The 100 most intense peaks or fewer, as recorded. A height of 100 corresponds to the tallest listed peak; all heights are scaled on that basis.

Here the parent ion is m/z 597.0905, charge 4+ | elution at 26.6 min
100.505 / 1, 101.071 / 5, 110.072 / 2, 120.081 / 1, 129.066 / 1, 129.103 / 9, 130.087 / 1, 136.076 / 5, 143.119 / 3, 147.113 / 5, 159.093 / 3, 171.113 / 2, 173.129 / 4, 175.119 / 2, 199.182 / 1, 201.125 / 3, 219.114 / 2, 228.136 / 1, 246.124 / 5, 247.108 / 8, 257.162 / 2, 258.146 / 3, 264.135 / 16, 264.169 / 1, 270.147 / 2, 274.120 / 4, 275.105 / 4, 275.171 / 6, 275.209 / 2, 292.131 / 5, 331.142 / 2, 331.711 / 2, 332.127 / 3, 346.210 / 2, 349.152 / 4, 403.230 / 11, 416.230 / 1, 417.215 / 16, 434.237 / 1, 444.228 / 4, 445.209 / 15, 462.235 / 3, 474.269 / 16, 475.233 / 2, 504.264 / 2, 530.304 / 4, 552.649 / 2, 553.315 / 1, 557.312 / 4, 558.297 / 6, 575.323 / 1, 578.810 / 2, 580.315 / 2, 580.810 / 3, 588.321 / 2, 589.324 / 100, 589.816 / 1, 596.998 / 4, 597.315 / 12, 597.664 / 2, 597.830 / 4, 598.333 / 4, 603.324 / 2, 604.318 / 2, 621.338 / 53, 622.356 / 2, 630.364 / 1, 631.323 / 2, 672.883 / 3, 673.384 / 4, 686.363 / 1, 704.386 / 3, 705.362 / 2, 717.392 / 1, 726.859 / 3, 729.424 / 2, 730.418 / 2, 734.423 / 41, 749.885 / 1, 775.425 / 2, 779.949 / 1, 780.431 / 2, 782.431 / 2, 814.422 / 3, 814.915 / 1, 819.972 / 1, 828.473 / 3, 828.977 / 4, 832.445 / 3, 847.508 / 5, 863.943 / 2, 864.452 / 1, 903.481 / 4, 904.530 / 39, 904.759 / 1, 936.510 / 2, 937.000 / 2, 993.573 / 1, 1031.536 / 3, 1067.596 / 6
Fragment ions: 129.103: y1-H2O | 147.113: y1 | 101.071: Imm-Q | 173.129: a2 | 673.384: y12 2+ iso1 | 828.977: y15 2+ iso1 | 672.883: y12 2+ | 201.125: b2 | 828.473: y15 2+ | 814.422: y7-NH3 | 275.209: y2 | 729.424: y13 2+ | 622.356: y11 2+ | 270.147: b3-H2O | 552.649: y15 3+ | 936.510: y17 2+ | 416.230: y7 2+ | 819.972: y15-NH3 2+ | 779.949: y14 2+ | 130.087: y1-NH3 | 686.363: y6-NH3
Hits:
- LSSLLDTPTITGLNKQVDVDKK, 90%
PTMs: none; Chemical formula: C104H181N27O36; Bonds covered: 10 of 21; From protein: Periplasmic glycine betaine/choline-binding (Lipo)protein of an ABC-type transport system (Osmoprotectant binding protein) (DEACI_1148, A0A8S0Y2B3); Residues: 282-303; Species: Acididesulfobacillus acetoxydans

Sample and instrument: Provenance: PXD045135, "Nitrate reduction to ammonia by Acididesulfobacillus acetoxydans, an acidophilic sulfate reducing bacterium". Biological source: Acididesulfobacillus acetoxydans. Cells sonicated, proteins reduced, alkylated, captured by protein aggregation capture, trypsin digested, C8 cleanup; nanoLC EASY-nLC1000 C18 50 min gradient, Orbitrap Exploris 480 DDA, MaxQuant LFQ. The sample: strain: DSM 29876; material: cells; medium: anoxic basal medium with glycerol and yeast extract; time: mid-exponential phase; treatment: sulfate as electron acceptor (20 mM sulfate). The sample was digested using trypsin. Recorded with HCD fragmentation (instrument: Orbitrap Exploris 480).